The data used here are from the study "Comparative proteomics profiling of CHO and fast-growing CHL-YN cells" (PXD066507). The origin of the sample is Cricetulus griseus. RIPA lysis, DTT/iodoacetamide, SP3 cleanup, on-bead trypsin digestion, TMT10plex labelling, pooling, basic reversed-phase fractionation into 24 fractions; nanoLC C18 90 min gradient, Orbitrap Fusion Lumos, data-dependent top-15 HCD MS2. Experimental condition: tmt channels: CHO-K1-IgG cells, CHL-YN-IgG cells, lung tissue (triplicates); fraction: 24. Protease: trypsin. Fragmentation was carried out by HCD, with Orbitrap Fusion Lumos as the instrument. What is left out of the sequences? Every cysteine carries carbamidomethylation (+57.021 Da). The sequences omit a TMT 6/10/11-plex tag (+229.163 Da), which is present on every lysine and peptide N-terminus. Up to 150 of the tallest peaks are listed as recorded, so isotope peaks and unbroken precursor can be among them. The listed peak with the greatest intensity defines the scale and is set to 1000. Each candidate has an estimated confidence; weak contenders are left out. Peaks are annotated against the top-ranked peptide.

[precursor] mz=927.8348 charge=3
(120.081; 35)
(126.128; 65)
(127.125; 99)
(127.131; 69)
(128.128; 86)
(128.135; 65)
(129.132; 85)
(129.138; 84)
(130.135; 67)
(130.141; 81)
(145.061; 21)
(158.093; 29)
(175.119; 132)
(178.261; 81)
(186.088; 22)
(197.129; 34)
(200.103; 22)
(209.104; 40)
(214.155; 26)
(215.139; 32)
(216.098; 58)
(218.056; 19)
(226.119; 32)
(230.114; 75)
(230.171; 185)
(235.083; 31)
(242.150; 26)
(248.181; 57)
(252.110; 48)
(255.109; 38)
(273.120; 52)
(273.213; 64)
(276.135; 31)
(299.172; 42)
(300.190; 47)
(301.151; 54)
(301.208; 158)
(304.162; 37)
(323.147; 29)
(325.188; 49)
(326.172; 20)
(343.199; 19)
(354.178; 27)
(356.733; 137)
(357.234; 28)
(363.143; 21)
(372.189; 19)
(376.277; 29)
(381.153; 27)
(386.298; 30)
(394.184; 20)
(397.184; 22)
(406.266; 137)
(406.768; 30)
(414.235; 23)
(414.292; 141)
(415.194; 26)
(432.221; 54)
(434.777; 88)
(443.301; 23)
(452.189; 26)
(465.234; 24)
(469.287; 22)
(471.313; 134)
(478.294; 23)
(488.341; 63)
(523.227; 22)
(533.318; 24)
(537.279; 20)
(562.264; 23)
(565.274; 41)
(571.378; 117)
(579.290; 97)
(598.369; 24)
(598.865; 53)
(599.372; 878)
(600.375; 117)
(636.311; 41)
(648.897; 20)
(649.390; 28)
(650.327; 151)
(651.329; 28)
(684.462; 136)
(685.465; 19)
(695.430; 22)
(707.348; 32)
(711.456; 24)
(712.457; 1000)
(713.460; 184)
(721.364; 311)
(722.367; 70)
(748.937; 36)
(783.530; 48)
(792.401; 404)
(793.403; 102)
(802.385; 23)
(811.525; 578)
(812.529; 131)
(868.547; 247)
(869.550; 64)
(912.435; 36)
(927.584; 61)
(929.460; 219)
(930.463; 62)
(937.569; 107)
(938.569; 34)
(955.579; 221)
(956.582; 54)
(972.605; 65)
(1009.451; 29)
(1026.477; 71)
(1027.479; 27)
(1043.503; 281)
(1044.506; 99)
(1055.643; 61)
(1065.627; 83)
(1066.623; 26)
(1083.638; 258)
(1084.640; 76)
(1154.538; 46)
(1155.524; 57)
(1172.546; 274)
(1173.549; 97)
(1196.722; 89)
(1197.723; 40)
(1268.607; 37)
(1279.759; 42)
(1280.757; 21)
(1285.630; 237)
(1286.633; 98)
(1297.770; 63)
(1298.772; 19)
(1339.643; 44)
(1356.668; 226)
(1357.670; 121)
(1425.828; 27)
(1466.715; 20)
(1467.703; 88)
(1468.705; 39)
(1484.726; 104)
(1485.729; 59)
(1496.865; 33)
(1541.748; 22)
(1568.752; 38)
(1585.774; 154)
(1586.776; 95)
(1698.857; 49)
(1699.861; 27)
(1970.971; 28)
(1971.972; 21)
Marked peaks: y1+ at 175.119, y2+ at 304.162, y3+ at 432.221, y4+ at 579.290, y5+ at 650.327, y6+ at 721.364, y7+ at 792.401, y8+ at 929.460, y8++ at 465.234, y9+ at 1043.503, y10+ at 1172.546, y11+ at 1285.630, y12+ at 1356.668, y13+ at 1484.726, y14+ at 1585.774, y15+ at 1698.857, y18+ at 1970.971, b1+ at 301.208, b2+ at 414.292, b3+ at 471.313, b4+ at 599.372, b5+ at 712.457, b6+ at 811.525, b7+ at 868.547, b8+ at 955.579, b9+ at 1083.638, b10+ at 1196.722, b11+ at 1297.770, b12+ at 1425.828, b13+ at 1496.865, y1-NH3+ at 158.093, y3-NH3+ at 415.194, y4-NH3+ at 562.264, y8-NH3+ at 912.435, y9-NH3+ at 1026.477, y10-H2O+ at 1154.538, y10-NH3+ at 1155.524, y11-NH3+ at 1268.607, y12-NH3+ at 1339.643, y13-H2O+ at 1466.715, y13-NH3+ at 1467.703, y14-NH3+ at 1568.752, b5-NH3+ at 695.430, b8-H2O+ at 937.569, b9-H2O+ at 1065.627, b11-H2O+ at 1279.759, a1+ at 273.213, a2+ at 386.298, a4+ at 571.378, a5+ at 684.462, a6+ at 783.530, a8+ at 927.584, a9+ at 1055.643, GS internal at 145.061, GQ internal at 186.088, LT-H2O internal at 197.129, QA internal at 200.103, HA internal at 209.104, QL-CO internal at 214.155, LT internal at 215.139, SQ internal at 216.098, TQ internal at 230.114, QL internal at 242.150, NH internal at 252.110, GSQ-H2O internal at 255.109, GSQ internal at 273.120, FQ internal at 276.135, LGQ internal at 299.172, TQA internal at 301.151, NHA internal at 323.147, QLT-H2O internal at 325.188, QLT internal at 343.199, ENH-H2O internal at 363.143, VGSQ internal at 372.189, ENH internal at 381.153, NHAA internal at 394.184, LTQA internal at 414.235, ENHA internal at 452.189, imm. F at 120.081, tag ion at 230.171, reporter at 126.128, reporter at 127.125, reporter at 127.131, reporter at 128.128, reporter at 128.135, reporter at 129.132, reporter at 129.138, reporter at 130.135, reporter at 130.141, b4+ iso1 at 600.375, y5+ iso1 at 651.329, a5+ iso1 at 685.465, b5+ iso1 at 713.460, y6+ iso1 at 722.367, y7+ iso1 at 793.403, b6+ iso1 at 812.529, b7+ iso1 at 869.550, y8+ iso1 at 930.463, b8-H2O+ iso1 at 938.569, b8+ iso1 at 956.582, y9-NH3+ iso1 at 1027.479, y9+ iso1 at 1044.506, b9-H2O+ iso1 at 1066.623, b9+ iso1 at 1084.640, y10+ iso1 at 1173.549, b10+ iso1 at 1197.723, b11-H2O+ iso1 at 1280.757, y11+ iso1 at 1286.633, b11+ iso1 at 1298.772, y12+ iso1 at 1357.670, y13-NH3+ iso1 at 1468.705, y13+ iso1 at 1485.729, y14+ iso1 at 1586.776, y15+ iso1 at 1699.861, y18+ iso1 at 1971.972
Potential peptides: {"ALGQLVGSQLTQALENHAAAFQER": 0.99}
Mods: only the fixed ones
Precursor error: +1.9 ppm
Matched intensity: 89%
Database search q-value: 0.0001
Neutral mass: 2780.483 Da
Stretches of unproven order: none